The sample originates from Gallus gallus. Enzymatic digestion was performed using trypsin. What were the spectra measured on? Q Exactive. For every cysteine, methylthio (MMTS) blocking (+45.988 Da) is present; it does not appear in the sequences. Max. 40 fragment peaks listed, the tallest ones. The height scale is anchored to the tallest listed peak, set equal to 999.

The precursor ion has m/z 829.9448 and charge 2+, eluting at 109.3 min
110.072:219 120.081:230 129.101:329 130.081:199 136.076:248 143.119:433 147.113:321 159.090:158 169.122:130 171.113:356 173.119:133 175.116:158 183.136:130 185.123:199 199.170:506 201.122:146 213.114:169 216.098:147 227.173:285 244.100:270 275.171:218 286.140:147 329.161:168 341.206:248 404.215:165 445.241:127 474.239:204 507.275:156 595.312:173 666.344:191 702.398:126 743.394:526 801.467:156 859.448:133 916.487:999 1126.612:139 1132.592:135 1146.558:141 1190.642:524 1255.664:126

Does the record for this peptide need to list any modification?
No reportable modification.

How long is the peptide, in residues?
The peptide has 15 residues.

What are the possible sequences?
  RGDFLLVDPIEEGAK	0.99

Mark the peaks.
imm F at 120.08, y1-H2O at 129.10, y1 at 147.11, y2-NH3 at 201.12, y3 at 275.17, b3 at 329.16, y4 at 404.22, b9++ at 507.28, b6 at 702.40, y7 at 743.39, b7 at 801.47, b8 at 916.49, b10 at 1126.61, b11 at 1255.66

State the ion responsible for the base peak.
m/z 916.487, ion b8, the first 8 residues (RGDFLLVD), charge 1+.